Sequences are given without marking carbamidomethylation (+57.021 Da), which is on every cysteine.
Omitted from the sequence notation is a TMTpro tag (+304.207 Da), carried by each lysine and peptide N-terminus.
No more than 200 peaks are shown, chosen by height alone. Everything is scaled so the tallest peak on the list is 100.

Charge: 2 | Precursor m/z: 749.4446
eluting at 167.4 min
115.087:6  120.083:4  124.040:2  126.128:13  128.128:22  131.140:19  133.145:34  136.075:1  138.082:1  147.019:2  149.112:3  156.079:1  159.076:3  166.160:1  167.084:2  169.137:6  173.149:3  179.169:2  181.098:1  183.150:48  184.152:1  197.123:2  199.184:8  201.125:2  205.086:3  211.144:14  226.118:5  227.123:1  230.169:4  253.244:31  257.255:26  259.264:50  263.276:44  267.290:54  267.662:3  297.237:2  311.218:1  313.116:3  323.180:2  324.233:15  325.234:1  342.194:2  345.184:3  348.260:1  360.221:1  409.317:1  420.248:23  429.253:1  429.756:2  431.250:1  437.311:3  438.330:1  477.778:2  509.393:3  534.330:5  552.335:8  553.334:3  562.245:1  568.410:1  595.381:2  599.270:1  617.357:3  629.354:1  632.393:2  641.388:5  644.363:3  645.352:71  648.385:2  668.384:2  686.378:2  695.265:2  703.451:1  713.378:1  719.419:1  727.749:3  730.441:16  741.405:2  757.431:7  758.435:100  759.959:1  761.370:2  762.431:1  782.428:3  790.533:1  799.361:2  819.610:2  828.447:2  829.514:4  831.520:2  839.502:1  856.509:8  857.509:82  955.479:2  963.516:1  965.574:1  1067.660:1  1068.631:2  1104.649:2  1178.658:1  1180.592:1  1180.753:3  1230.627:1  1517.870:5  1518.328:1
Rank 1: DPQLVPILIDA, strong, 95%
Mods: only the fixed ones
Molecular formula: C63[13C]7H117N13[15N]2O20
Calculated mass: 1496.8775 Da
Error: -1.9 ppm
Matched intensity: 47%
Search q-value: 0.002
Neutral mass: 1496.875 Da
Peptide ends: one end was not made by the enzyme
Stretches of unproven order: P2-Q3, P6-I7, D10-A11
Peak labels: 126.128 reporter, 128.128 reporter, 131.140 reporter, 133.145 reporter, 205.086 y2, 420.248 b1, 431.250 y4, 437.311 int PILI, 617.357 a3, 641.388 y6, 645.352 b3, 730.441 a4, 741.405 b4-NH3, 758.435 b4, 829.514 a5, 839.502 b5-H2O, 857.509 b5, 1067.660 b7

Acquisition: The sample material stems from Cricetulus griseus. Conditions of this sample: run type: fraction series; strain: CHO-K1 GS; material: cells; extract: tryptic peptides, high pH reversed-phase fraction; fraction: fraction 2. Peptides were generated by digestion with trypsin. Spectra from timsTOF Pro.